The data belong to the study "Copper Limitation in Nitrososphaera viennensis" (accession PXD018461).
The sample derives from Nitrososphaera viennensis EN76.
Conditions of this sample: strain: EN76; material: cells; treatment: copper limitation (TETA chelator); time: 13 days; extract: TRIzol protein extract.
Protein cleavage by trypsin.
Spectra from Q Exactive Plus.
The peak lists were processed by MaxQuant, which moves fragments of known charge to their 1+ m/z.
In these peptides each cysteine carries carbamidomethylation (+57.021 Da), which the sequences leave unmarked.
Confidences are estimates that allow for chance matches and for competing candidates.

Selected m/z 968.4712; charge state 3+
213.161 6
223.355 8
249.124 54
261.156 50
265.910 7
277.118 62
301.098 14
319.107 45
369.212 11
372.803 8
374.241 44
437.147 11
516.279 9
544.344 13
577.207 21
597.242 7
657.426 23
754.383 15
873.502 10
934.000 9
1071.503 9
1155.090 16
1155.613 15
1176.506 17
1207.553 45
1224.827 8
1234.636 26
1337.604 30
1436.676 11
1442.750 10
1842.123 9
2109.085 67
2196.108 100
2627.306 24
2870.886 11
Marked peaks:
y2 +NK 261.16
y3 +L 374.24
y5 +GI 544.34
y6 +I 657.43
y8 +TD 873.50
y13 1442.75
y20 2109.09
y21 +S 2196.11
y22^2 +I 1155.09
y25 +CGT 2627.31
b2 +FE 277.12
b3 +C 437.15
b5-18 577.21
a2 249.12
internal CGT-18 301.10
internal CGT 319.11
Proposed sequence: FECGTISGGEGPLRPGHYDTDIGILNK
Estimated confidence: 0.90
Modifications: only the fixed ones
Molecular formula: C126H195N35O42S
Mass error: -0.1 ppm
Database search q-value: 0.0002
Protein match: SpaA-like prealbumin fold domain-containing protein (NVIE_030270, A0A060HLB2)
Location: 168-194
Order not fixed by the main ion series: F1-E2, G4-T5, G8-R14, P15-D19, T20-D21, G23-I24, N26-K27